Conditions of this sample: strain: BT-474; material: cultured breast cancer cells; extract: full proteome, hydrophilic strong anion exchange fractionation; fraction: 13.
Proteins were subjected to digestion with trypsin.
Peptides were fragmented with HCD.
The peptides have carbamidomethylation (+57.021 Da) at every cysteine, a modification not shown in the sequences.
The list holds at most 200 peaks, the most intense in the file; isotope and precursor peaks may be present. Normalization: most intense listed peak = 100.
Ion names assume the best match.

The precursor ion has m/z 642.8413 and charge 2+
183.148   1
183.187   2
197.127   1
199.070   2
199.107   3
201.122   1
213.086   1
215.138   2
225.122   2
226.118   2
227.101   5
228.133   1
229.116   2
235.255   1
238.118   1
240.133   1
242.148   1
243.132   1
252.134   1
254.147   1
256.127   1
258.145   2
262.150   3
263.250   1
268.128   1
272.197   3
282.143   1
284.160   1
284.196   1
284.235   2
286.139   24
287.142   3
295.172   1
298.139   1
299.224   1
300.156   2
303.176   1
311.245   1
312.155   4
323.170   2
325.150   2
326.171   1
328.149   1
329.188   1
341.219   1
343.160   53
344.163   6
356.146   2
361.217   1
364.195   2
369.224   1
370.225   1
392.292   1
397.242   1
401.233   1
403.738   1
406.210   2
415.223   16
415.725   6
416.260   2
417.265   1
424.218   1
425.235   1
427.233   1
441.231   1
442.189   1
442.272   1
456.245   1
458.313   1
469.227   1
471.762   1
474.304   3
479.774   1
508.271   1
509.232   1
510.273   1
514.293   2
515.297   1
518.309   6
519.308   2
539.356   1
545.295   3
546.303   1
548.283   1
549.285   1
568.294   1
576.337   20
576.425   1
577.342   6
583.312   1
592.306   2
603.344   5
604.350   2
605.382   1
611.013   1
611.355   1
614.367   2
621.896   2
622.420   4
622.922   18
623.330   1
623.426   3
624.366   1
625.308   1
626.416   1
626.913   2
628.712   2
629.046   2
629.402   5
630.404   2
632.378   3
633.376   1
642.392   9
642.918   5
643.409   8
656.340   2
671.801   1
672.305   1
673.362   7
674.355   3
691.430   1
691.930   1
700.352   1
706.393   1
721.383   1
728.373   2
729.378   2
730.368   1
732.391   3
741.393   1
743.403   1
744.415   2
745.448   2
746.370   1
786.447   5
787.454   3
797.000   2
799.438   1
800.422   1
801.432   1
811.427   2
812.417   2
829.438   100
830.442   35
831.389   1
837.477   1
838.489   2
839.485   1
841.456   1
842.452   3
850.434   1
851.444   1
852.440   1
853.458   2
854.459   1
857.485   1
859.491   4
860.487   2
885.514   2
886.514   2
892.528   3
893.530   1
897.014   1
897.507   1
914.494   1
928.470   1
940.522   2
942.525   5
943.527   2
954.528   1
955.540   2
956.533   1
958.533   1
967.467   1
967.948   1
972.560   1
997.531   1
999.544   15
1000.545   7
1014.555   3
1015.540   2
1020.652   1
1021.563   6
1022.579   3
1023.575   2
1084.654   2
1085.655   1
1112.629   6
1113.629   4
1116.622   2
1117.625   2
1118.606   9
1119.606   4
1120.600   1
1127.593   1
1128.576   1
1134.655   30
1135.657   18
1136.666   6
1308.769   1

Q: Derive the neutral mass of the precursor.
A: Neutral mass: 1283.668 Da; formula: (m/z − 1.00728) × 2.

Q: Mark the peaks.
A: internal PE-CO at 199.107; internal EL-CO at 215.138; internal EL-H2O at 225.122; internal PE at 227.101; internal EL at 243.132; a_2 at 258.145; y_2 at 262.150; b_2-H2O at 268.128; internal LGL at 284.196; b_2 at 286.139; b_2 isotope at 287.142; b_3-H2O at 325.150; b_3 at 343.160; b_3 isotope at 344.163; internal PEE at 356.146; y_3 at 361.217; y_7^2 at 415.223; y_7^2 isotope at 415.725; b_4 at 456.245; internal LPEE at 469.227; y_8^2 at 471.762; y_4 at 474.304; internal PEELV at 568.294; y_5 at 603.344; y_5 isotope at 604.350; y_6 at 732.391; y_7-H2O at 811.427; y_7-NH3 at 812.417; y_7 at 829.438; y_7 isotope at 830.442; y_8 at 942.525; y_8 isotope at 943.527; y_9 at 999.544; y_9 isotope at 1000.545; y_10 at 1112.629; y_10 isotope at 1113.629

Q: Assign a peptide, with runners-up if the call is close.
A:
#1 [+43.0058]-ELGLPEELVSR (confidence 99%)

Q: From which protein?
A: GMP synthase [glutamine-hydrolyzing] (GMPS, P49915), residues 425 to 435.